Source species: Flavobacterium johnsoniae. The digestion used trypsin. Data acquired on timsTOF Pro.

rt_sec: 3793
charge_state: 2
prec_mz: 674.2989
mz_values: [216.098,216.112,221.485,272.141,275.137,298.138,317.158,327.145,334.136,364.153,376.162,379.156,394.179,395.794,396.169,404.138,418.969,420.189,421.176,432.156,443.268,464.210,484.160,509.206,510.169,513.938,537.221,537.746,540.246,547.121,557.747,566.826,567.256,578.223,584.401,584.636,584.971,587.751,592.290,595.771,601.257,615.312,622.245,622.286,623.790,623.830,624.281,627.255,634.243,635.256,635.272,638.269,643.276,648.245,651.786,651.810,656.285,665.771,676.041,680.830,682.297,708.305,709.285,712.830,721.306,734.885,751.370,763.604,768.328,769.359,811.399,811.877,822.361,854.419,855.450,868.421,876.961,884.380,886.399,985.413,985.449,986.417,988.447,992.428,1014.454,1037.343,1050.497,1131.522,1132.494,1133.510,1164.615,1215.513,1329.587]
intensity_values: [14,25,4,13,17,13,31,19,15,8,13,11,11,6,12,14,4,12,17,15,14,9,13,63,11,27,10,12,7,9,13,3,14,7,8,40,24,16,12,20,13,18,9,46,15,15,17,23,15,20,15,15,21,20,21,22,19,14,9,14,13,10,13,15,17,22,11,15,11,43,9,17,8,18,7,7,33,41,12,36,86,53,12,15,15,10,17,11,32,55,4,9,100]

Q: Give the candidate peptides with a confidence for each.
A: NTFTDFIDC[Carbamidomethyl]SK
Confidence: 99%

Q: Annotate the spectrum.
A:
- 216.098: b2
- 364.153: internal FTD
- 376.162: y3-H2O
- 394.179: y3
- 464.210: b4
- 509.206: y4
- 557.747: y9-H2O 2+
- 622.286: y5
- 708.305: b6-H2O
- 709.285: b6-NH3
- 769.359: y6
- 822.361: b7-NH3
- 884.380: y7
- 985.413: y8
- 1132.494: y9
- 1215.513: y10-H2O

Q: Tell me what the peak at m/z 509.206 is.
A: The identity of the m/z 509.206 peak is y4: the last 4 residues (DCSK), charge 1+.